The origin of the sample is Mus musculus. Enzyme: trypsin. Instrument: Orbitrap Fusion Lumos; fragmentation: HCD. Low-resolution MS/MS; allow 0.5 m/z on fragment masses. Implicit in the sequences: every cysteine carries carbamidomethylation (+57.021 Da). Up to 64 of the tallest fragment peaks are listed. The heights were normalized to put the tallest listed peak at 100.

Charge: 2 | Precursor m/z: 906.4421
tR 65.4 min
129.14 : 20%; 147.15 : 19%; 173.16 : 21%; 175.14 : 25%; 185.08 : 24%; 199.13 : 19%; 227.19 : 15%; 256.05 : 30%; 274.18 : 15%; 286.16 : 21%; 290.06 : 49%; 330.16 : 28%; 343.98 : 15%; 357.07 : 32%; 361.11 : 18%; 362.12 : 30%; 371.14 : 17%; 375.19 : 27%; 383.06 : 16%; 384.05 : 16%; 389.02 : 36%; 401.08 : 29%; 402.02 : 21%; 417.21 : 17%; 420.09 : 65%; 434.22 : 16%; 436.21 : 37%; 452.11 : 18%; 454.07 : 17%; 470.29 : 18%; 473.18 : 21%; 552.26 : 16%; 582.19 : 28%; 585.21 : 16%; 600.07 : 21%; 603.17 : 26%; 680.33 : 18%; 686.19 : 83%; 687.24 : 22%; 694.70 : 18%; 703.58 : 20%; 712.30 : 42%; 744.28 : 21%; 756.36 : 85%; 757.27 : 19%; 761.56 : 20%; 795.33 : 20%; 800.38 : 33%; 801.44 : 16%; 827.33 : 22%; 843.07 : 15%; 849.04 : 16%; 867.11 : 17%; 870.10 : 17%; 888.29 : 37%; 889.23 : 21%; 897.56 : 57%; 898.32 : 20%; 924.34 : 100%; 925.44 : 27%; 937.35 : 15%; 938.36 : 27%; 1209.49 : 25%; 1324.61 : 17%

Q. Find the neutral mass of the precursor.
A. The neutral mass is 1810.870 Da, from (m/z − 1.00728) × 2.

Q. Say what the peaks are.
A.
y5: 473.18
y8 +PGE: 756.36
y9 +A: 827.33
y10 +P: 924.34
y13 +PTS: 1209.49
y14 +D: 1324.61
b3 +TTA: 274.18
b4 +T: 375.19
b6 +LD: 603.17
b9 +PTS: 888.29
b2-H2O: 185.08
b3-H2O: 256.05
b4-H2O: 357.07
b5-H2O: 470.29
y1 or a2: 175.14
b6-H2O or y6-NH3: 585.21
prec-H2O++: 897.56
y8 isotope: 757.27
b9 isotope: 889.23
y10 isotope: 925.44

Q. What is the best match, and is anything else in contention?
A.
  TTATLDPTSPAPGEGPSGR (99%)

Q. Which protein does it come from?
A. TCF3 fusion partner homolog (Tfpt, Q3U1J1), residues 172 to 190.